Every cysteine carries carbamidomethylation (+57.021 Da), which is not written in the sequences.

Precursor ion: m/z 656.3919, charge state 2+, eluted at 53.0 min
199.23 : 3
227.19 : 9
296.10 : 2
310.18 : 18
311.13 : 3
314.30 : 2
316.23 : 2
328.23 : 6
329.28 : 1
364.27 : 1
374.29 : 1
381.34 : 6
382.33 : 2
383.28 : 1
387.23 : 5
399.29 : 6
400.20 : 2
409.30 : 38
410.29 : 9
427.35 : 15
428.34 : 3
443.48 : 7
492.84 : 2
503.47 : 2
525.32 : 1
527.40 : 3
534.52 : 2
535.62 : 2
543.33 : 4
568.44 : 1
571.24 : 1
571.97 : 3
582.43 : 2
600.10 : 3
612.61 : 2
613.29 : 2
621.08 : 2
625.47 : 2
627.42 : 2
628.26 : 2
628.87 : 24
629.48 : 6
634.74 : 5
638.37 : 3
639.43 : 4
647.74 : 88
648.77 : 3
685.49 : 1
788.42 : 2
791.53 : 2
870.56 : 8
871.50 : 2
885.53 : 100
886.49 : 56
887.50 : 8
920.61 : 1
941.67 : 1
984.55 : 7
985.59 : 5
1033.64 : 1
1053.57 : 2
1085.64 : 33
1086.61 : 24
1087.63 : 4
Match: ILTVPWVELGGK, 99%
Elemental formula: C63H102N14O16 | Error: +7.2 ppm | Explained intensity: 77% | Cleavages seen: 5 of 11 | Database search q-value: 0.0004 | Cleavage: one end was not made by the enzyme
Annotated peaks:
  374.29 y4
  885.53 y8
  443.48 y8²⁺
  984.55 y9
  492.84 y9²⁺
  1085.64 y10
  543.33 y10²⁺
  600.10 y11²⁺
  227.19 b2
  328.23 b3
  427.35 b4
  310.18 b3-H2O
  409.30 b4-H2O
  199.23 a2
  399.29 a4
  647.74 prec-H2O²⁺
  410.29 b4-H2O 13C
  428.34 b4 13C
  886.49 y8 13C
  985.59 y9 13C
  1086.61 y10 13C

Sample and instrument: Conditions of this sample: run type: standard; material: synthetic tryptic peptide pool. Data were collected with CID fragmentation on Orbitrap Fusion ETD. MS2 resolution: low (0.5 m/z tolerance). The sample consists of synthetic peptides.